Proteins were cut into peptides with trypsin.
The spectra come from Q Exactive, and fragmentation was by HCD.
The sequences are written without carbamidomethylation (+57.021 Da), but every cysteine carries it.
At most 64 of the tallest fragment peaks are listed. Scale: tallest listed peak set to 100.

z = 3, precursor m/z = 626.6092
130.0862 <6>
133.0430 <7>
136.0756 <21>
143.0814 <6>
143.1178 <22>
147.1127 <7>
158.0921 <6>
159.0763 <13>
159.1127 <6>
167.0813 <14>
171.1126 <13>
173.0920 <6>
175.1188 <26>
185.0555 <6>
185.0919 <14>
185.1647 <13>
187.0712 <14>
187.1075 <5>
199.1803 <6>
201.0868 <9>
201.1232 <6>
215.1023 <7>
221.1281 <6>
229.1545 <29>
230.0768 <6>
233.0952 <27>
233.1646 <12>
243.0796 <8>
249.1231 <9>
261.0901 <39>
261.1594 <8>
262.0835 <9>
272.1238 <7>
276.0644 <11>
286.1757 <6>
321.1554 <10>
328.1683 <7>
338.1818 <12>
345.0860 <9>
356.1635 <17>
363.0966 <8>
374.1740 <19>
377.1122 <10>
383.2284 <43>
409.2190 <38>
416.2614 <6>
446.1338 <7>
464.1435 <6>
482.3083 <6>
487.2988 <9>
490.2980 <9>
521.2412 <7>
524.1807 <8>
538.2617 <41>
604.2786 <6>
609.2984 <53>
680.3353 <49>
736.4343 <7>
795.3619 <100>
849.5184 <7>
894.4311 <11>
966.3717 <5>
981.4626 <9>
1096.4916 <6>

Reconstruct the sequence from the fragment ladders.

The precursor sits at m/z 626.6092 with charge 3+, so the neutral mass is 1876.806 Da.

y ions: C-terminus first, starting mass water plus a proton (19.018):
y1 175.1188: +156.1010 = R
y2 338.1818: +163.0630 = Y
y3 409.2190: +71.0372 = A
y4 538.2617: +129.0427 = E
y5 609.2984: +71.0367 = A
y6 680.3353: +71.0369 = A
y7 795.3619: +115.0266 = D
y8 894.4311: +99.0692 = V
y9 981.4626: +87.0315 = S
y10 1096.4916: +115.0290 = D
Subtracting the last y ion from MH+: 781.32 = a stretch of undetermined residues

Take a proton (1.007) as the start and read the b series from the N-terminus:
b2 261.0901: +260.0828 = a gap, perhaps E + M
b3 374.1740: +113.0839 = L/I
b4 521.2412: +147.0672 = F

From b 521.2412, y 1096.4916 and the neutral mass: 261.09 = a gap, perhaps C(+57.02) + T, or M(+15.99) + N

Result: <gap 260.0828>LF<gap 261.09>DSVDAAEAYR, incomplete where a mass is shown. L stands for leucine or isoleucine, which have the same mass.

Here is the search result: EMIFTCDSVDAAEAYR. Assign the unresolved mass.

260.0828 = EM (calculated 260.083)
261.09 = TC(cam) (calculated 261.078)
Total: 1876.797 Da calculated, 1876.806 Da from the precursor.

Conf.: 99%
Assignments: 133.0430 -> C(cam) immonium | 136.0756 -> Y immonium | 143.0814 -> AA internal | 158.0921 -> y1-NH3 | 159.0763 -> DA-CO internal | 159.1127 -> SV-CO internal | 173.0920 -> AE-CO internal | 175.1188 -> y1 | 187.0712 -> DA internal | 187.1075 -> SV internal | 201.0868 -> AE internal | 215.1023 -> VD internal | 221.1281 -> FT-CO internal | 233.0952 -> a2 | 233.1646 -> IF-CO internal | 243.0796 -> b2-H2O | 249.1231 -> FT internal | 261.0901 -> b2 | 261.1594 -> IF internal | 262.0835 -> TC internal | 272.1238 -> AAE internal | 276.0644 -> CD internal | 321.1554 -> y2-NH3 | 338.1818 -> y2 | 345.0860 -> CDS-H2O internal | 356.1635 -> b3-H2O | 363.0966 -> CDS internal | 374.1740 -> b3 | 377.1122 -> TCD internal | 409.2190 -> y3 | 464.1435 -> TCDS internal | 521.2412 -> b4 | 524.1807 -> FTCD internal | 538.2617 -> y4 | 604.2786 -> b5-H2O | 609.2984 -> y5 | 680.3353 -> y6 | 795.3619 -> y7 | 894.4311 -> y8 | 966.3717 -> b8-H2O | 981.4626 -> y9 | 1096.4916 -> y10